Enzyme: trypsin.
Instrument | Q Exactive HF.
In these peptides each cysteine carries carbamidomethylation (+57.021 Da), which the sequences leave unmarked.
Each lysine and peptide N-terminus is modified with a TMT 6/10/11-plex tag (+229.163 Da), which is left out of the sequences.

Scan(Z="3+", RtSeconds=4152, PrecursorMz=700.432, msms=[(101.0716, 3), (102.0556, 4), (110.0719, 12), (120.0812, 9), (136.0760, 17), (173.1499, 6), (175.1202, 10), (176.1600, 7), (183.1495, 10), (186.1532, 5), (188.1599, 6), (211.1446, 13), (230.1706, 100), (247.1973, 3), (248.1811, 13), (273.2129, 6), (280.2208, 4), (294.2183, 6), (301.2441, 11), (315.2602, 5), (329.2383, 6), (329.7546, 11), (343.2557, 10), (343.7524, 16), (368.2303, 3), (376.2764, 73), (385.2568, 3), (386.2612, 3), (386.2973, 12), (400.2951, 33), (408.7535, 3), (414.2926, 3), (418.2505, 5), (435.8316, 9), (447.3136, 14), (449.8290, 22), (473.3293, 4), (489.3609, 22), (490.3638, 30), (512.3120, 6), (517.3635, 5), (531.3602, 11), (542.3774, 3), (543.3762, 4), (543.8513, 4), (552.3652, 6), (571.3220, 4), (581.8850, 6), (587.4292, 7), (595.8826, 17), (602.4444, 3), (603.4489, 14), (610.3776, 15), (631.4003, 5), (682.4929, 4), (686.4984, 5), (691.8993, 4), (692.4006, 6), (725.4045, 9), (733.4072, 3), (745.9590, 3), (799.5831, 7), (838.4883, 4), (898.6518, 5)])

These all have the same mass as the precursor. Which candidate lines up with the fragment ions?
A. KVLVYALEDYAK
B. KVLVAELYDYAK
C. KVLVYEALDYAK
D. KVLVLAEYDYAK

C, namely KVLVYEALDYAK.

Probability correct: 99%
Labelled peaks:
| m/z | ion |
|---|---|
| 376.2764 | y1 +K |
| 447.3136 | y2 +A |
| 610.3776 | y3 +Y |
| 725.4045 | y4 +D |
| 838.4883 | y5 +L |
| 587.4292 | b1 +K |
| 294.2183 | b1^2 |
| 686.4984 | b2 +V |
| 343.7524 | b2^2 |
| 799.5831 | b3 +L |
| 400.2951 | b3^2 |
| 898.6518 | b4 +V |
| 449.8290 | b4^2 |
| 531.3602 | b5^2 +Y |
| 595.8826 | b6^2 +E |
| 631.4003 | b7^2 +A |
| 102.0556 | imm E |
| 136.0760 | imm Y |
| 230.1706 | intact tag |